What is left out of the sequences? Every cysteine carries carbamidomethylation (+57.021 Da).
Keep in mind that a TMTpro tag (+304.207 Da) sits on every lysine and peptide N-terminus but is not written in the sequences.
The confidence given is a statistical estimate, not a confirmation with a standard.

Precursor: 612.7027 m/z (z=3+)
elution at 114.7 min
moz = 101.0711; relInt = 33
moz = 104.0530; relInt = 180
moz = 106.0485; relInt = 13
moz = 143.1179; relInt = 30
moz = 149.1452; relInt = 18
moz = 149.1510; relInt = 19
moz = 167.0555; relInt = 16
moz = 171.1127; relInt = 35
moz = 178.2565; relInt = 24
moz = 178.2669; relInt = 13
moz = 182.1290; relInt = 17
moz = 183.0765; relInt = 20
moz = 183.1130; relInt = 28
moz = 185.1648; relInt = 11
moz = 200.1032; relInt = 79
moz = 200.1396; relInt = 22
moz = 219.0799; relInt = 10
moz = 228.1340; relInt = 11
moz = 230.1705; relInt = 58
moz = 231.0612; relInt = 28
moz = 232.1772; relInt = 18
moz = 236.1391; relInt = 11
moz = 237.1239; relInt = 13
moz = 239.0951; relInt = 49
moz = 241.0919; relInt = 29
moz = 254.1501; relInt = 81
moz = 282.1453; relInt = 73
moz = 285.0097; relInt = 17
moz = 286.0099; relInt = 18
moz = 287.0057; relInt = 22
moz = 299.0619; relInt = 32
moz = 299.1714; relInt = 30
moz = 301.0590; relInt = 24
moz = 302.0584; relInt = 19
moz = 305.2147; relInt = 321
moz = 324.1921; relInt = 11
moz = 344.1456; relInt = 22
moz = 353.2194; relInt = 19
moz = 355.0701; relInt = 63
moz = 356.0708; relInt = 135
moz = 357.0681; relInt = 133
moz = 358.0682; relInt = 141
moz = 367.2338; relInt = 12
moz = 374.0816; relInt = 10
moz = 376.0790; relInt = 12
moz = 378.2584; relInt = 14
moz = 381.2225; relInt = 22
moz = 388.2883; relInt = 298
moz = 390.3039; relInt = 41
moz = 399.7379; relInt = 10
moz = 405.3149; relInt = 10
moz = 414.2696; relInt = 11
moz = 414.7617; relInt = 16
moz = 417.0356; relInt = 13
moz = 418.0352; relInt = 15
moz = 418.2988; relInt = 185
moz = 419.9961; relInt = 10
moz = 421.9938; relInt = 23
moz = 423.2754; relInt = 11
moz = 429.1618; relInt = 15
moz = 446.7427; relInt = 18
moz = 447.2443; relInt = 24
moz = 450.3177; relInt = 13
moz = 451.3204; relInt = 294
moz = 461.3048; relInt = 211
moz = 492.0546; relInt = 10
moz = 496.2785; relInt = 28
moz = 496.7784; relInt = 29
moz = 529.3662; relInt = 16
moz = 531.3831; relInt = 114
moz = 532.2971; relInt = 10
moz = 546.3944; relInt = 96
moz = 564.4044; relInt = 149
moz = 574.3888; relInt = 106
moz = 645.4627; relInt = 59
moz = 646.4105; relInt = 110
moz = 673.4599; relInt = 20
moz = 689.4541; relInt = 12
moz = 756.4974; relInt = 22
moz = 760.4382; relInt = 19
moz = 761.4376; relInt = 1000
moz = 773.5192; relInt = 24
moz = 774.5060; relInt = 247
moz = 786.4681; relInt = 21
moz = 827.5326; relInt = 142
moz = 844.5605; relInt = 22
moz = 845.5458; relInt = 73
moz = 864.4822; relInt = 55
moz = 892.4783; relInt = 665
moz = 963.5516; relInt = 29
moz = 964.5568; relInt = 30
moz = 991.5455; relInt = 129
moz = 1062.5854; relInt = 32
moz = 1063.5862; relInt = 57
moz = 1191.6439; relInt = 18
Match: LIDDMVAQ(-17.03)VLK
Certainty: likely
Matched peaks: 104.0530 immonium M; 143.1179 VA-CO internal; 171.1127 VA internal; 183.0765 AQ(-17.03) internal; 231.0612 DD internal; 282.1453 VAQ(-17.03) internal; 305.2147 whole tag; 324.1921 Q(-17.03)VL internal; 344.1456 IDD internal; 390.3039 a(1); 414.7617 y(5)-NH3^2; 418.2988 b(1); 423.2754 y(5)^2; 451.3204 y(1); 531.3831 b(2); 546.3944 y(2)-H2O; 564.4044 y(2); 645.4627 y(3)-H2O; 646.4105 b(3); 756.4974 y(4)-H2O; 761.4376 b(4); 774.5060 y(4); 845.5458 y(5); 864.4822 a(5); 892.4783 b(5); 963.5516 a(6); 964.5568 a(6) isotope; 991.5455 b(6); 1062.5854 b(7)

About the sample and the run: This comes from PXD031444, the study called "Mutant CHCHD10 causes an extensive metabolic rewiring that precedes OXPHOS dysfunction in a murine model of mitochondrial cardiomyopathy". Species: Mus musculus. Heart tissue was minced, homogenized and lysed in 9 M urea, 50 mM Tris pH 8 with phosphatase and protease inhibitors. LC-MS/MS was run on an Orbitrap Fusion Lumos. Experimental condition: material: heart. Enzymatic digestion was performed using trypsin. MS/MS on Orbitrap Fusion Lumos, fragmentation by HCD.